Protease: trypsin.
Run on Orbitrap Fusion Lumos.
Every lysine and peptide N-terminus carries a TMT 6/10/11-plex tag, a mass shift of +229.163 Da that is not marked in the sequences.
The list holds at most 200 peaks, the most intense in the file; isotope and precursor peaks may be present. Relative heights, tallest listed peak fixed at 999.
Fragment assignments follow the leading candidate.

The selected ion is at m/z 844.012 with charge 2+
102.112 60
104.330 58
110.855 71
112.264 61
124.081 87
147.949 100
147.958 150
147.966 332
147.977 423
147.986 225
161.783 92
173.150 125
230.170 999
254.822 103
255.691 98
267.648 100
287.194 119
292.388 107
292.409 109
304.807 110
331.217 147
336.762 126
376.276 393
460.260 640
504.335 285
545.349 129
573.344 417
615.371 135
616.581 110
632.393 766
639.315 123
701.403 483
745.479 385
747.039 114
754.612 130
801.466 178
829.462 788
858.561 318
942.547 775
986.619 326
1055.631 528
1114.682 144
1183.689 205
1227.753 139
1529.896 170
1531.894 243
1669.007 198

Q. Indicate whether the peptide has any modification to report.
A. No, none to report.

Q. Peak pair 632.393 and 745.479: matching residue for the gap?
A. The gap amounts to 113.086; the matching residue is leucine or isoleucine (L/I) at residue mass 113.084.

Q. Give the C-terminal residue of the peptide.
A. K, lysine.

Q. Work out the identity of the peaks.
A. {"376.276": "y1+ +K", "504.335": "y2+ +Q", "632.393": "y3+ +Q", "745.479": "y4+ +I", "858.561": "y5+ +L", "986.619": "y6+ +Q", "1114.682": "y7+ +Q", "1227.753": "y8+ +L", "331.217": "b1+ +T", "460.260": "b2+ +E", "573.344": "b3+ +L", "701.403": "b4+ +Q", "829.462": "b5+ +Q", "942.547": "b6+ +L", "1055.631": "b7+ +I", "1183.689": "b8+ +Q", "615.371": "y3-NH3+", "545.349": "a3+", "801.466": "a5+", "230.170": "intact tag"}

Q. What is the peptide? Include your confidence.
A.
1. TELQQLIQQK - firm

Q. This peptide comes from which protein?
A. Phosphoinositide 3-kinase regulatory subunit 4 (A0A8C0PTF0), residues 942 to 951; it is shared, with other genes numbering 1.